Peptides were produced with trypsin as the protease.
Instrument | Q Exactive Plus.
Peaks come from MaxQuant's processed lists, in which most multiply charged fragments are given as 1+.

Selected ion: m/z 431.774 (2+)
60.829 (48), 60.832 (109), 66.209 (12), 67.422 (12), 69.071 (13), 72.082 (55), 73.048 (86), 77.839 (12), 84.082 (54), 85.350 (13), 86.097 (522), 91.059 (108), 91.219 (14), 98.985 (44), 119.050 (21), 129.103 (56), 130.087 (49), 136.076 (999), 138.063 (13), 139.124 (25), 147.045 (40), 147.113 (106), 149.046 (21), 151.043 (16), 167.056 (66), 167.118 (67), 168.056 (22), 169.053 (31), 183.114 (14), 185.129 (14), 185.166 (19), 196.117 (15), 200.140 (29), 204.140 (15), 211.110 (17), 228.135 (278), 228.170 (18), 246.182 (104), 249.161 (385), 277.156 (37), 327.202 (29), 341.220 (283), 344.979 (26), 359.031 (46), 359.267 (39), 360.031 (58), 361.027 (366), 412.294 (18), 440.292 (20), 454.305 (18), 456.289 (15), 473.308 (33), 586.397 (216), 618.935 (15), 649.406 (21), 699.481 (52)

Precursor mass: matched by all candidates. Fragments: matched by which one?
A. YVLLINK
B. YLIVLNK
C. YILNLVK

C; YILNLVK. Count of matched b and y ions: 2 for A, 5 for B and 7 for C.

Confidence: 99%
Ions assigned: 136.076 immonium Y | 86.097 immonium L/I | 249.161 a(2)+ | 341.220 int ILN | 228.135 int LN | 586.397 y(5)+ | 147.113 y(1)+ | 246.182 y(2)+ | 129.103 y(1)-H2O+ | 72.082 immonium V | 84.082 immonium K-NH3 | 699.481 y(6)+ | 130.087 y(1)-NH3+ | 359.267 y(3)+ | 277.156 b(2)+ | 473.308 y(4)+ | 200.140 int LN-CO | 327.202 int NLV | 440.292 int LNLV | 454.305 int ILNL | 228.170 y(2)-H2O+ | 456.289 y(4)-NH3+